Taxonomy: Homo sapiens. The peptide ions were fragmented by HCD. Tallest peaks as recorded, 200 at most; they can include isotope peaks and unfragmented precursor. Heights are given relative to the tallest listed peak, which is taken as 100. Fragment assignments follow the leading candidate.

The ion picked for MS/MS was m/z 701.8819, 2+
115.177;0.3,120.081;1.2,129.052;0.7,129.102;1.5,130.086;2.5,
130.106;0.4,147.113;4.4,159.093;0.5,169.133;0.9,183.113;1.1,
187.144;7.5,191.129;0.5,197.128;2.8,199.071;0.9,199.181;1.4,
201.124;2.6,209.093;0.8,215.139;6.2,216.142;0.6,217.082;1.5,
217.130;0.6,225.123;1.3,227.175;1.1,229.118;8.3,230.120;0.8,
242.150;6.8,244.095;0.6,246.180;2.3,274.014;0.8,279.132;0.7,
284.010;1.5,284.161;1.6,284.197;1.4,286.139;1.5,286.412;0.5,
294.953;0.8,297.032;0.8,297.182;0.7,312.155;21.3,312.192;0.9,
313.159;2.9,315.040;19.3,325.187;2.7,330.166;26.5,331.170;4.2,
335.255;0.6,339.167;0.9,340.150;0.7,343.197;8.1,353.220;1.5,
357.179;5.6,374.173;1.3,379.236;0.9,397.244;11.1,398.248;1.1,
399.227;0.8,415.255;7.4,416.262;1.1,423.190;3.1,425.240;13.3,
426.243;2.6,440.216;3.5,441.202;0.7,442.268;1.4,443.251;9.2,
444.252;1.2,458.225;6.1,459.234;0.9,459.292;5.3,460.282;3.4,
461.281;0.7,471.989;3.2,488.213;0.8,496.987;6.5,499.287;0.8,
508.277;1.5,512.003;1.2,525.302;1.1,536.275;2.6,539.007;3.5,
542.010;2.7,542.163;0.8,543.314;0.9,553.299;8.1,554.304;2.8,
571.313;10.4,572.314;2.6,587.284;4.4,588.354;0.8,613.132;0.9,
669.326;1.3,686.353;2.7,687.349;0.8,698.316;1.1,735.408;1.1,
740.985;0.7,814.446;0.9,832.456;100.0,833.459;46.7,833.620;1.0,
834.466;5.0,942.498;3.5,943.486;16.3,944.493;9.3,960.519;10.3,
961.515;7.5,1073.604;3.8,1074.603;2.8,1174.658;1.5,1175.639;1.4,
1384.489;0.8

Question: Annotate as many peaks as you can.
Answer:
- 147.113: y1
- 246.180: y2
- 459.292: y4
- 735.408: y6
- 832.456: y7
- 960.519: y8
- 1073.604: y9
- 1174.658: y10
- 229.118: b2
- 330.166: b3
- 443.251: b4
- 571.313: b5
- 129.102: y1-H2O
- 130.086: y1-NH3
- 442.268: y4-NH3
- 814.446: y7-H2O
- 942.498: y8-H2O
- 943.486: y8-NH3
- 312.155: b3-H2O
- 425.240: b4-H2O
- 553.299: b5-H2O
- 201.124: a2
- 415.255: a4
- 543.314: a5
- 187.144: int. TL-CO
- 197.128: int. TL-H2O
- 199.071: int. DT-H2O
- 215.139: int. TL
- 217.082: int. DT
- 242.150: int. LQ
- 244.095: int. EN
- 325.187: int. TLQ-H2O
- 343.197: int. TLQ
- 374.173: int. PFE
- 458.225: int. DTLQ
- 488.213: int. PFEN
- 587.284: int. PFENV
- 686.353: int. PFENVV
- 120.081: immonium F
- 130.106: y1-H2O isotope
- 216.142: int. TL isotope
- 230.120: b2 isotope
- 313.159: b3-H2O isotope
- 331.170: b3 isotope
- 416.262: a4 isotope
- 426.243: b4-H2O isotope
- 444.252: b4 isotope
- 554.304: b5-H2O isotope
- 572.314: b5 isotope
- 833.459: y7 isotope
- 834.466: y7 2nd isotope
- 944.493: y8-NH3 isotope
- 961.515: y8 isotope
- 1074.603: y9 isotope

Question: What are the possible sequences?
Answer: LDTLQPFENVVK
Assignment confidence: very strong

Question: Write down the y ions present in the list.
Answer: y1, y2, y4, y6, y7, y8, y9 and y10.

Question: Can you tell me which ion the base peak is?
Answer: m/z 832.456 is y7: the last 7 residues (PFENVVK), charge 1+.

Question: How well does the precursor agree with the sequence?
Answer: Calculation gives m/z 701.8825, hence an error of -0.8 ppm.

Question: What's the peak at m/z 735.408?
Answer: m/z 735.408 is labelled y6, which refers to the last 6 residues (FENVVK), charge 1+.